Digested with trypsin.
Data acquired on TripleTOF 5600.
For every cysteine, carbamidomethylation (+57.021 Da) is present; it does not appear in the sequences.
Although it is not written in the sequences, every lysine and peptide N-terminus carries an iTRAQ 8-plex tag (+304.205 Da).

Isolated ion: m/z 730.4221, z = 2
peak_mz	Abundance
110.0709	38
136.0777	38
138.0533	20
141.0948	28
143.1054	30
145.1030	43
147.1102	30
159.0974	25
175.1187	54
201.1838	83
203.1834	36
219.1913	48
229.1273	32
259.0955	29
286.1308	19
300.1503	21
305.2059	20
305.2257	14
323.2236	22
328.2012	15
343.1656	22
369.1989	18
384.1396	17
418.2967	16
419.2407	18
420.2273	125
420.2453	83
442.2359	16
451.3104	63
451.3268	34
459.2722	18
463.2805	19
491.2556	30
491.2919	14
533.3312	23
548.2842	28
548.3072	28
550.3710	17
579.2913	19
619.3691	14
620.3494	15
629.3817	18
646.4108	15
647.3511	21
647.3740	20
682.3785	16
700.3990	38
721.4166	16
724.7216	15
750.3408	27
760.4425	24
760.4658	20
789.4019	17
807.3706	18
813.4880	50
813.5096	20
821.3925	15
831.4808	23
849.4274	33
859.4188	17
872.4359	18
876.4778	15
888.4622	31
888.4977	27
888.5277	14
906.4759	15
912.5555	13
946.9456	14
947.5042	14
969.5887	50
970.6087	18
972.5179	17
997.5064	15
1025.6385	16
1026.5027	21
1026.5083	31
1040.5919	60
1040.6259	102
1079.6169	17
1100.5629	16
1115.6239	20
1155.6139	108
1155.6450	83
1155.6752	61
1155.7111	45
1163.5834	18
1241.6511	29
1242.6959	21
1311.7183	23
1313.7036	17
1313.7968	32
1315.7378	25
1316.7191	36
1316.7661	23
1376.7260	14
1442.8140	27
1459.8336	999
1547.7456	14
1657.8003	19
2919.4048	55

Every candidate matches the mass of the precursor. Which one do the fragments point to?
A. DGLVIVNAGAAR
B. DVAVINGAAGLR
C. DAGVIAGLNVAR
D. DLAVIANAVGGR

Choice C (DAGVIAGLNVAR).

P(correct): 99%
Fragment matches: 175.1187 = y1, 459.2722 = y4, 629.3817 = y6, 700.3990 = y7, 813.4880 = y8, 912.5555 = y9, 969.5887 = y10, 1040.6259 = y11, 420.2453 = b1, 548.3072 = b3, 647.3740 = b4, 760.4425 = b5, 831.4808 = b6, 888.4977 = b7, 1115.6239 = b9, 229.1273 = y2-NH3, 328.2012 = y3-NH3, 442.2359 = y4-NH3, 463.2805 = a2, 619.3691 = a4, 721.4166 = precursor-H2O²⁺